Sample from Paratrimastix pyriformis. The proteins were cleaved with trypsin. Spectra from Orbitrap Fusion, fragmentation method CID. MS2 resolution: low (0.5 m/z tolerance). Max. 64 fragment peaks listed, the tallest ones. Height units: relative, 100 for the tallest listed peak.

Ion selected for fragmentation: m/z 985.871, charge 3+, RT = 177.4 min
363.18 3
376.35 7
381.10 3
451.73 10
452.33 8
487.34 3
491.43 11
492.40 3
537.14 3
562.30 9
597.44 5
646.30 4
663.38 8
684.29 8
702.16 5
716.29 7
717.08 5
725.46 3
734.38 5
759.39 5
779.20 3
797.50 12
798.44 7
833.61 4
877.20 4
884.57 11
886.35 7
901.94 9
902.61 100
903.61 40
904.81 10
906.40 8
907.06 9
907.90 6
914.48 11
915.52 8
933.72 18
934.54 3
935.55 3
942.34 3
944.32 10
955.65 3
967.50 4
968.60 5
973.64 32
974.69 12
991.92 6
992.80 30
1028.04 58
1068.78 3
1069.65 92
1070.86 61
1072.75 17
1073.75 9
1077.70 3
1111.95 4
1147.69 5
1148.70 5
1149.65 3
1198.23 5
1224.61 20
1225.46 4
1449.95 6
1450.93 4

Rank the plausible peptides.
  (tmt)-DMGLLFYPPSVSFSLVAPAATADK(tmt)	high

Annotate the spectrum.
y1+	376.35
y2+	491.43
y3+	562.30
y4+	663.38
y5+	734.38
y7+	902.61
y7++	451.73
y8+	973.64
y8++	487.34
y9+	1072.75
y17++	944.32
b7+	1069.65
b11+	1449.95
b17++	1028.04
y7-H2O+	884.57
y8-H2O+	955.65
b8-H2O+	1148.70
b13-H2O++	833.61
b15-H2O++	933.72
y2+ isotope	492.40
y7+ isotope	903.61
y8+ isotope	974.69
y9+ isotope	1073.75
b8-H2O+ isotope	1149.65
b11+ isotope	1450.93

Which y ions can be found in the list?
y1, y2, y3, y4, y5, y7, y8, y9 and y17.